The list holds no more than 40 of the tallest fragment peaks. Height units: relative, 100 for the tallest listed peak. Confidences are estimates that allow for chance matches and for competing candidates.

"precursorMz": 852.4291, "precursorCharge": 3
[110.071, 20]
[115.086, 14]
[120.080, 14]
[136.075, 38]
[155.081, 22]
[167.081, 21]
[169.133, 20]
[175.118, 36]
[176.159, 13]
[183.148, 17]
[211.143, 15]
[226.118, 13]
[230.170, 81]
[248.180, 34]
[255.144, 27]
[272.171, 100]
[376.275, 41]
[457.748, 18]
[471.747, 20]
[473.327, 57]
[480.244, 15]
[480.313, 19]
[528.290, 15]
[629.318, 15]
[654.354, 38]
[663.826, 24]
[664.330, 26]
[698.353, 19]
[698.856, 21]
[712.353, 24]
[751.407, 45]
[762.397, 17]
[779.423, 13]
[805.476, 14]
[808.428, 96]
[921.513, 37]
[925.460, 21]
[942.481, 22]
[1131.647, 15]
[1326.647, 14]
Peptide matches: {"(tmt)-RETYYLSDS(ph)PLLGPPVGEPR": "95%"}
Modifications: a TMT 6/10/11-plex tag on the N-terminus and phosphorylation on S9
Formula: C109[13C]4H177N27[15N]O37P
Monoisotopic mass: 2554.2672 Da
Bond coverage: 11 of 19
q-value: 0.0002
Source protein: G2 and S phase-expressed protein 1 (GTSE1, Q9NYZ3)
Species: Homo sapiens
Neutral mass: 2554.265 Da
Fragment ions:
272.171: y2
808.428: y8
230.170: tag ion
751.407: y7
136.075: immonium Y
654.354: y6
921.513: y9
175.118: y1
255.144: y2-17
664.330: b9-98^2 iso1
663.826: b9-98^2
712.353: b10-98^2
155.081: int. GP
942.481: b5
925.460: b5-17
471.747: b5^2
183.148: int. PL-28
762.397: b4-17
1131.647: y11
528.290: b6^2
211.143: int. PL
480.244: int. PPVGE
629.318: b8^2
1326.647: b9-98
779.423: b4

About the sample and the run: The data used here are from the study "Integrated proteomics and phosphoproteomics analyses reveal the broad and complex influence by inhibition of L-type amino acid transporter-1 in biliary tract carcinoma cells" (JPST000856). The biological material was derived from Homo sapiens. Sample conditions: strain: KKU-100; material: biliary tract cancer cells; extract: IMAC phosphopeptide enrichment. The peptides result from digestion with trypsin. Instrument = Q Exactive.